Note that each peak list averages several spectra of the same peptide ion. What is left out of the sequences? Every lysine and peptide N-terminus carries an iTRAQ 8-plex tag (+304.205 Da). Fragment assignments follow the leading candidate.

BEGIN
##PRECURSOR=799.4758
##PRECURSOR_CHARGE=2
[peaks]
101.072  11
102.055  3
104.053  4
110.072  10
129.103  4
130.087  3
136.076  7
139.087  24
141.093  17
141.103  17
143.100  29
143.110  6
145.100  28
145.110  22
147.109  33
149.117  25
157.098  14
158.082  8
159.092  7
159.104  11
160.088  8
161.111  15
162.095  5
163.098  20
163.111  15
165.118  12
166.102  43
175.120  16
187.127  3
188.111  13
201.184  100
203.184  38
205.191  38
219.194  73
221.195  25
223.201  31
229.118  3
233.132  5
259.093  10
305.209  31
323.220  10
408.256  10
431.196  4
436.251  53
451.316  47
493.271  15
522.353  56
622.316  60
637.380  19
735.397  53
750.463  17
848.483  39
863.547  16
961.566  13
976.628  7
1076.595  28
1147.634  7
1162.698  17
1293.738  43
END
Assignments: 451.316 y1 | 522.353 y2 | 637.380 y3 | 750.463 y4 | 863.547 y5 | 976.628 y6 | 1162.698 y8 | 436.251 b1 | 493.271 b2 | 622.316 b3 | 735.397 b4 | 848.483 b5 | 961.566 b6 | 1076.595 b7 | 1147.634 b8 | 408.256 a1 | 102.055 imm(E) | 104.053 imm(M) | 305.209 tag ion
Putative peptide: MGEIIIDAK (99%)
Modifications: only the fixed ones | Calculated mass: 1596.9370 Da | Intensity explained: 38% | Protein match: Alkyl hydroperoxide reductase subunit F (ahpF, P35340) | Position in protein: 467-475 | Order taken from the database: none

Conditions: Material from Escherichia coli was analysed. Fragmentation | HCD.